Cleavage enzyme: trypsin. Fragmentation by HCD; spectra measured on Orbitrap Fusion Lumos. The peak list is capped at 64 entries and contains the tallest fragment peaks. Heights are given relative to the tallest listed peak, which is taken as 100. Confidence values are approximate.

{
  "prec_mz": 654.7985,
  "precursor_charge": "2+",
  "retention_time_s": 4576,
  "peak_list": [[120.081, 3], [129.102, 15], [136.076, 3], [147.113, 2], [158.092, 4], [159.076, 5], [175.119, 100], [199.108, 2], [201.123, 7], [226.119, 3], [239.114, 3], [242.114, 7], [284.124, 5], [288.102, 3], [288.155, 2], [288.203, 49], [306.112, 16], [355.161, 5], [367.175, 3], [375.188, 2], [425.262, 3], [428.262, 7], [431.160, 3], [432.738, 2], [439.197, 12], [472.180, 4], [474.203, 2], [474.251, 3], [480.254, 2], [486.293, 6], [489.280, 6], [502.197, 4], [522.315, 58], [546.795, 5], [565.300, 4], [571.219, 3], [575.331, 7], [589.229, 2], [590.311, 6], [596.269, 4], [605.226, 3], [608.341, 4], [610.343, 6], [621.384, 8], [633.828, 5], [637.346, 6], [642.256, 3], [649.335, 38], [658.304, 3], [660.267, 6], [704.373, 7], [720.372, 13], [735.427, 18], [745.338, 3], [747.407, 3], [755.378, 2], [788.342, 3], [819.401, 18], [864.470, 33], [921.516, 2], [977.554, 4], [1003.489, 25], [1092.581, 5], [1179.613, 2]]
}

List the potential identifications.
{"SAM(+15.99)PADAPLC(+47.98)LR": 0.90}

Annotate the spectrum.
175.119 = y1 +R; 288.203 = y2 +L; 439.197 = y3 +C(+47.98); 649.335 = y5 +PL; 720.372 = y6 +A; 1003.489 = y9 +PAD; 159.076 = b2 +SA; 306.112 = b3 +M(+15.99); 474.203 = b5 +PA; 589.229 = b6 +D; 660.267 = b7 +A; 158.092 = y1-NH3; 242.114 = b3-CH4SO; 288.102 = b3-H2O; 571.219 = b6-H2O; 596.269 = b7-CH4SO; 642.256 = b7-H2O; 284.124 = internal-PAD; 355.161 = internal-PADA; 431.160 = internal-M(+15.99)PAD; 565.300 = internal-PADAPL